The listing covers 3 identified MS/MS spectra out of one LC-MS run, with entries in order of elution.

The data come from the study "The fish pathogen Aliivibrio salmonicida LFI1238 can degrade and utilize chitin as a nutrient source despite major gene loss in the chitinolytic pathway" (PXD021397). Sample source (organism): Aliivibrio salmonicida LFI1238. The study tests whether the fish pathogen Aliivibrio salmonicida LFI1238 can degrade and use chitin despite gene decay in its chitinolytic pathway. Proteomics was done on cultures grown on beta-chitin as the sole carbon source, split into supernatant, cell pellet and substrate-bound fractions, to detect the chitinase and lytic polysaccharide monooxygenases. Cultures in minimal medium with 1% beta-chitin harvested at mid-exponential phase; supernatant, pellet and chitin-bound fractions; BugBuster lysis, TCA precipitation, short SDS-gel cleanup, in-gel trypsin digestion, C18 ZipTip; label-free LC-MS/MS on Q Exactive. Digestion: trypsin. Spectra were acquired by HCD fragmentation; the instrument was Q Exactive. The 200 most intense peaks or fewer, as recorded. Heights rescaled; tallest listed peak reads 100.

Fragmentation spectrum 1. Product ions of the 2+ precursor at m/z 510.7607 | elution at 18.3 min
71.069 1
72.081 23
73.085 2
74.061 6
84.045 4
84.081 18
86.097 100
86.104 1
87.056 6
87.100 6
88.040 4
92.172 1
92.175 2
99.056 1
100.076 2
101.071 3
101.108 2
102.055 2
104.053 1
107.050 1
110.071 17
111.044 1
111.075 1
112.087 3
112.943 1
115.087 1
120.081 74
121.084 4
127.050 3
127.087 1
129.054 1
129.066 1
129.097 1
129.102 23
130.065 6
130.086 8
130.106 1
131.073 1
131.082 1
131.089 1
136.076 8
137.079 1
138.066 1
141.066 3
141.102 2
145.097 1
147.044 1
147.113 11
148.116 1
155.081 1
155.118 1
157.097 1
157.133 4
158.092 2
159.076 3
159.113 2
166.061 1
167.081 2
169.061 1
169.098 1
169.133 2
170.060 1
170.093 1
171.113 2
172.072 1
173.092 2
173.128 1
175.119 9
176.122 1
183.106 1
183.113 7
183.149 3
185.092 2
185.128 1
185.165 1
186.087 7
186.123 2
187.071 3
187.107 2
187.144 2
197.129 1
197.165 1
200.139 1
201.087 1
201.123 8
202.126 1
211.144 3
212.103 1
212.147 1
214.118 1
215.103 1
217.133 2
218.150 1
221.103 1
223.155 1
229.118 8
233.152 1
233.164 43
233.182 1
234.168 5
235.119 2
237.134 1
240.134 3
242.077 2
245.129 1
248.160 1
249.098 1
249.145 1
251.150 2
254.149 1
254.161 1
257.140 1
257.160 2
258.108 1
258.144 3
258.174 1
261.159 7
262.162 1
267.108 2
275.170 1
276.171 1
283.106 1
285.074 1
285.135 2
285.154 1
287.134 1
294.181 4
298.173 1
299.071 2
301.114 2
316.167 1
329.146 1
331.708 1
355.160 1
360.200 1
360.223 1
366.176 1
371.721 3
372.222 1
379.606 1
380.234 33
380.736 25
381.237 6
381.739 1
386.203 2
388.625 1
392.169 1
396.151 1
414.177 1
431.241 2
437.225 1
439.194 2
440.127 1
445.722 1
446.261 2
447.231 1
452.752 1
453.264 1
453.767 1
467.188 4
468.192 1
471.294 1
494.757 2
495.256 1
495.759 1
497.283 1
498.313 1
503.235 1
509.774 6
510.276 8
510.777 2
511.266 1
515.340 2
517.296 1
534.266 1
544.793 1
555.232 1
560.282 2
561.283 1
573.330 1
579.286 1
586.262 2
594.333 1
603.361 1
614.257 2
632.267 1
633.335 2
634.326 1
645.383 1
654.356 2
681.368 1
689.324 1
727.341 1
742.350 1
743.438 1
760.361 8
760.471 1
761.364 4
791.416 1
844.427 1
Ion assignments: 84.045 is imm(E-H2O), 84.081 is imm(K-NH3), 86.097 is imm(L/I), 87.100 is imm(L/I) isotope, 101.108 is imm(K), 102.055 is imm(E), 110.071 is imm(H), 111.075 is imm(H) isotope, 120.081 is imm(F), 121.084 is imm(F) isotope, 129.102 is y1-H2O, 130.086 is y1-NH3, 130.106 is y1-H2O isotope, 147.113 is y1, 148.116 is y1 isotope, 157.133 is int. LA-CO, 173.092 is int. AE-CO, 185.128 is int. LA, 201.087 is int. AE, 233.164 is a2, 234.168 is a2 isotope, 249.098 is int. EH-H2O, 257.140 is int. HF-CO, 261.159 is b2, 262.162 is b2 isotope, 267.108 is int. EH, 276.171 is y2-H2O, 285.135 is int. HF, 294.181 is y2, 396.151 is int. EEH, 414.177 is int. EHF, 431.241 is y3, 437.225 is y7++, 467.188 is int. AEEH, 468.192 is int. AEEH isotope, 560.282 is y4, 561.283 is y4 isotope, 689.324 is y5, 727.341 is b6, 742.350 is y6-H2O, 760.361 is y6, 761.364 is y6 isotope
Call: FLAEEHFK
How sure: near certain
Mass error: -0.8 ppm
Species: Aliivibrio salmonicida

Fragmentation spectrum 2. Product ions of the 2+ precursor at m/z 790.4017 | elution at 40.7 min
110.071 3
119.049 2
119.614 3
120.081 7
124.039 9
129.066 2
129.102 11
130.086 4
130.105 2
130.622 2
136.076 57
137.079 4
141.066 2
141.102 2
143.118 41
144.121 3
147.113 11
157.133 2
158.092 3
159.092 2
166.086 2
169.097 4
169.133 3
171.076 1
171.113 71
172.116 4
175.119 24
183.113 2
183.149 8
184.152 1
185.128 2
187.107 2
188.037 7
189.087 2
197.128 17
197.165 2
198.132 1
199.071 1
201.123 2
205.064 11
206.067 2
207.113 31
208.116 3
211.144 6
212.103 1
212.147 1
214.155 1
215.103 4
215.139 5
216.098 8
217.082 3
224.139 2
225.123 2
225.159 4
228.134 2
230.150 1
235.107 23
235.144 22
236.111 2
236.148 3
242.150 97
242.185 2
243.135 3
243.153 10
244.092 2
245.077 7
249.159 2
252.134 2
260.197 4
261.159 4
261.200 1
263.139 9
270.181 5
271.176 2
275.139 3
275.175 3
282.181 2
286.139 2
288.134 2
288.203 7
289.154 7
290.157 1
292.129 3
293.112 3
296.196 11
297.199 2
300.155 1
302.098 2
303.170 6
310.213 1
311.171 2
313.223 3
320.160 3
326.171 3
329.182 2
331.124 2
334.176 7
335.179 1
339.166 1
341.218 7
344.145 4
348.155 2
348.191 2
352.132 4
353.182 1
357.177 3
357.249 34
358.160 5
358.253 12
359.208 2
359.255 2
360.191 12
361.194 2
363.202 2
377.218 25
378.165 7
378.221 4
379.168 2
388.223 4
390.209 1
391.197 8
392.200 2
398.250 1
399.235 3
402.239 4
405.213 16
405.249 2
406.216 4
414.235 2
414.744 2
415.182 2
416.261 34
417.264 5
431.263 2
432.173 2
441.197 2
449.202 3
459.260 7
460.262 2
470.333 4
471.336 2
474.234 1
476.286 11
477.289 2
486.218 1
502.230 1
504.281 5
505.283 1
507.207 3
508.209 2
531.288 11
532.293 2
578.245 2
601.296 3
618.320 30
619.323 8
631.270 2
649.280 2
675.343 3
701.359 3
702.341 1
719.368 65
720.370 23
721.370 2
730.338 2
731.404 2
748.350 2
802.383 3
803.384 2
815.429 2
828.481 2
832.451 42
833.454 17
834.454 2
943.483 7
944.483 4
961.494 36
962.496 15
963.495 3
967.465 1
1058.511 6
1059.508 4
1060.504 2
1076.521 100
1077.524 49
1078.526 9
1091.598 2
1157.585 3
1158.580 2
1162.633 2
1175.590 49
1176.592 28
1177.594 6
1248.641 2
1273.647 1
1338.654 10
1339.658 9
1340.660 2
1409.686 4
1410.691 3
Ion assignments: 136.076 is imm(Y), 137.079 is imm(Y) isotope, 143.118 is a2, 144.121 is a2 isotope, 157.133 is int. LA-CO, 158.092 is y1-NH3, 171.076 is int. TS-H2O, 171.113 is b2, 172.116 is b2 isotope, 175.119 is y1, 185.128 is int. LA, 187.107 is int. VD-CO, 189.087 is int. TS, 197.128 is int. LT-H2O, 198.132 is int. LT-H2O isotope, 207.113 is int. AY-CO, 208.116 is int. AY-CO isotope, 214.155 is a3, 215.103 is int. VD, 215.139 is int. LT, 216.098 is int. DQ-CO, 217.082 is int. DE-CO, 224.139 is b3-H2O, 225.123 is int. EL-H2O, 235.107 is int. AY, 235.144 is int. YV-CO, 236.111 is int. AY isotope, 236.148 is int. YV-CO isotope, 242.150 is b3, 243.135 is int. EL, 243.153 is b3 isotope, 244.092 is int. DQ, 245.077 is int. DE, 263.139 is int. YV, 271.176 is y2-NH3, 288.203 is y2, 331.124 is int. SDQ, 334.176 is int. AYV, 335.179 is int. AYV isotope, 344.145 is int. VDE, 348.191 is int. LAY, 357.177 is int. DQI, 358.160 is int. DEL, 377.218 is a4, 378.165 is int. YVD, 378.221 is a4 isotope, 379.168 is int. YVD isotope, 398.250 is y3-H2O, 399.235 is y3-NH3, 405.213 is b4, 406.216 is b4 isotope, 416.261 is y3, 417.264 is y3 isotope, 432.173 is int. TSDQ, 449.202 is int. AYVD, 476.286 is a5, 477.289 is a5 isotope, 504.281 is b5, 505.283 is b5 isotope, 507.207 is int. YVDE, 508.209 is int. YVDE isotope, 531.288 is y4, 532.293 is y4 isotope, 601.296 is b6-H2O, 618.320 is y5, 619.323 is y5 isotope, 701.359 is y6-H2O, 702.341 is y6-NH3, 719.368 is y6, 720.370 is y6 isotope, 721.370 is y6 2nd isotope, 730.338 is b7-H2O, 748.350 is b7, 815.429 is y7-NH3, 832.451 is y7, 833.454 is y7 isotope, 834.454 is y7 2nd isotope, 943.483 is y8-H2O, 944.483 is y8-H2O isotope, 961.494 is y8, 962.496 is y8 isotope, 963.495 is y8 2nd isotope, 1058.511 is y9-H2O, 1059.508 is y9-H2O isotope, 1060.504 is y9-H2O 2nd isotope, 1076.521 is y9, 1077.524 is y9 isotope, 1078.526 is y9 2nd isotope, 1157.585 is y10-H2O, 1158.580 is y10-H2O isotope, 1175.590 is y10, 1176.592 is y10 isotope, 1177.594 is y10 2nd isotope, 1338.654 is y11, 1339.658 is y11 isotope, 1340.660 is y11 2nd isotope, 1409.686 is y12, 1410.691 is y12 isotope
Call: GLAYVDELTSDQIR
How sure: near certain
Mass error: -0.1 ppm
Species: Aliivibrio salmonicida

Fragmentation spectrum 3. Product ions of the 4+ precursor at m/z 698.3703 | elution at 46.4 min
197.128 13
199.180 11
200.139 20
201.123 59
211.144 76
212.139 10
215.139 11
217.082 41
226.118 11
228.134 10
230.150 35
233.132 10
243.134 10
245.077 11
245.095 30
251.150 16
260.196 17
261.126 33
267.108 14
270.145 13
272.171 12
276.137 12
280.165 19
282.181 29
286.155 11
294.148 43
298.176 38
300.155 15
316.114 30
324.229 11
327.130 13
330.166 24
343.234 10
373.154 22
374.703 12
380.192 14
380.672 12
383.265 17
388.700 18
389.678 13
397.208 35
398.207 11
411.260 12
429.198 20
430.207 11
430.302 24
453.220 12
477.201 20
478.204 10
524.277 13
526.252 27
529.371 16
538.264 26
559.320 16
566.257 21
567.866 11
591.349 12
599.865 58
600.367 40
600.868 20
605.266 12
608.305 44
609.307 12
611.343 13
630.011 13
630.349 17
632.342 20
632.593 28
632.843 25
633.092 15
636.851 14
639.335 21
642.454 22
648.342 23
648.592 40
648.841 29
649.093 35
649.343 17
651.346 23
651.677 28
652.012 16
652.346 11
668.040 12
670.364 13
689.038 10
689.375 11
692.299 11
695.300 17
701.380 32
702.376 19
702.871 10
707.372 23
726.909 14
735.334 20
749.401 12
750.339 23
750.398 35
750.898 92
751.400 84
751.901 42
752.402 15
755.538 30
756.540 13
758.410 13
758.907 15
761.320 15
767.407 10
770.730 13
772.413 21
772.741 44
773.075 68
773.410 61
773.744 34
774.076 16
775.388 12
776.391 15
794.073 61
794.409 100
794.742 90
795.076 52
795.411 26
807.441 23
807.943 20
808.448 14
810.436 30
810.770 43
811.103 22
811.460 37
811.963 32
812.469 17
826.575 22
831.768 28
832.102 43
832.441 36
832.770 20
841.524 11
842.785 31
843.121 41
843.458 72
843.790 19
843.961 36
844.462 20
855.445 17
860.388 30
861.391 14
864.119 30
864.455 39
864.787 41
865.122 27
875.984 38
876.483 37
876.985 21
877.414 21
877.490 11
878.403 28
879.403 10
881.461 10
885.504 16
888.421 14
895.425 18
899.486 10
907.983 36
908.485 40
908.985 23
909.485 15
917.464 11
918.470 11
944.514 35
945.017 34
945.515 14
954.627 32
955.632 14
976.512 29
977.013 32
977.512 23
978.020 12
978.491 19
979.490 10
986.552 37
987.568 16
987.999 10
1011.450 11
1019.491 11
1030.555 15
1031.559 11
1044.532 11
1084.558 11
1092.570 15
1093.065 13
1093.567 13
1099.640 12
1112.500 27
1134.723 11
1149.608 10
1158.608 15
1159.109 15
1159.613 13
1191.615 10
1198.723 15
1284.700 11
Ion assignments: 201.123 is b2, 230.150 is y2-CH4SO, 276.137 is y2-H2O, 280.165 is b3-H2O, 282.181 is int. PIA, 294.148 is y2, 298.176 is b3, 300.155 is int. IAD, 316.114 is int. ADE, 324.229 is int. LPI, 343.234 is y3-CH4SO, 380.192 is int. ELH, 383.265 is a4, 397.208 is int. PIAD, 398.207 is int. PIAD isotope, 411.260 is b4, 429.198 is int. IADE, 526.252 is int. PIADE, 608.305 is y5, 609.307 is y5 isotope, 639.335 is int. PIADEL, 648.342 is y22++++, 648.592 is y22++++ isotope, 648.841 is y22++++ 2nd isotope, 649.093 is y22++++ 3rd isotope, 651.346 is y16+++, 651.677 is y16+++ isotope, 652.012 is y16+++ 2nd isotope, 652.346 is y16+++ 3rd isotope, 689.038 is y17+++, 689.375 is y17+++ isotope, 749.401 is y12-H2O++, 750.398 is b14-NH3++, 758.410 is y12++, 758.907 is b14++, 794.073 is y20+++, 794.409 is y20+++ isotope, 794.742 is y20+++ 2nd isotope, 795.076 is y20+++ 3rd isotope, 811.460 is y14-CH4SO++, 811.963 is y14-CH4SO++ isotope, 812.469 is y14-CH4SO++ 2nd isotope, 831.768 is y21+++, 832.102 is y21+++ isotope, 832.441 is y21+++ 2nd isotope, 832.770 is y21+++ 3rd isotope, 843.458 is y14++, 843.961 is y14++ isotope, 844.462 is y14++ 2nd isotope, 864.119 is y22+++, 864.455 is y22+++ isotope, 864.787 is y22+++ 2nd isotope, 865.122 is y22+++ 3rd isotope, 875.984 is y15-CH4SO++, 876.483 is y15-CH4SO++ isotope, 876.985 is y15-CH4SO++ 2nd isotope, 877.490 is y15-CH4SO++ 3rd isotope, 907.983 is y15++, 908.485 is y15++ isotope, 908.985 is y15++ 2nd isotope, 909.485 is y15++ 3rd isotope, 976.512 is b9, 977.512 is b9 isotope, 1019.491 is y8
Call: SLPIADELHEGLLQVRPQWNSLM(ox)K
How sure: very likely
Mass error: -0.5 ppm
Species: Aliivibrio salmonicida
Likely interfering peptide: SELM(ox)IPMAGLIDKDAELAR (3+), giving 217.082 is b2, 330.166 is b3, 477.201 is b4, 559.320 is y5, 917.464 is y8, 1030.555 is y9